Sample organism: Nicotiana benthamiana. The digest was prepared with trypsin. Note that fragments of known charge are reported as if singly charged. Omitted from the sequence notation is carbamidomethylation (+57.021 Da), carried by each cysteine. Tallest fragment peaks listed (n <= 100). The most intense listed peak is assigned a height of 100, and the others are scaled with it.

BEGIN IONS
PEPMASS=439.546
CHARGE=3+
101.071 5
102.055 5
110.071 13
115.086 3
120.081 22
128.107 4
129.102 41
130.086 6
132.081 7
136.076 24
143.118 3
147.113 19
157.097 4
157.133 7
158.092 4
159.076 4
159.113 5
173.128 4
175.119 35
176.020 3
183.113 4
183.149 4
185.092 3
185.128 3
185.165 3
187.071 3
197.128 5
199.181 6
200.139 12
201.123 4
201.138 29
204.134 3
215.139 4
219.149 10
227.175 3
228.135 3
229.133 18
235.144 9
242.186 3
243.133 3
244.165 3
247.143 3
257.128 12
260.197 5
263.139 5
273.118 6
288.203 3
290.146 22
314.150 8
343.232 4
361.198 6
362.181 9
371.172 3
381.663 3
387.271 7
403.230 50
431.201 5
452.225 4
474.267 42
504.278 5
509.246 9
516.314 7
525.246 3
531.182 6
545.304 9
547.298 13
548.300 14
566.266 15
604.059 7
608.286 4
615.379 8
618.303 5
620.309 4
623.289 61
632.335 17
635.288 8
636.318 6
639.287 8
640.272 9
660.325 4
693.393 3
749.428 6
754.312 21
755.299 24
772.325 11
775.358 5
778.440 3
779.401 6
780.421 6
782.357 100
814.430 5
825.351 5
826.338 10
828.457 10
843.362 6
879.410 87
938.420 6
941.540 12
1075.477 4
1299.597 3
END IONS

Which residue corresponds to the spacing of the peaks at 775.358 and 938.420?
The peaks are 163.062 apart, matching tyrosine (Y) with residue mass 163.063.

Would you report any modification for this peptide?
None to report.

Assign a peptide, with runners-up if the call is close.
QIHYDDAAIDR (very high)

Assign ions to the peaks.
  175.119 y1
  290.146 y2
  403.230 y3
  474.267 y4
  545.304 y5
  660.325 y6
  775.358 y7
  938.420 y8
  1075.477 y9
  772.325 b6
  843.362 b7
  158.092 y1-NH3
  273.118 y2-NH3
  361.198 b3-H2O
  362.181 b3-NH3
  525.246 b4-NH3
  639.287 b5-H2O
  640.272 b5-NH3
  754.312 b6-H2O
  755.299 b6-NH3
  825.351 b7-H2O
  826.338 b7-NH3
  101.071 a1
  531.182 internal HYDD
  110.071 immonium H
  136.076 immonium Y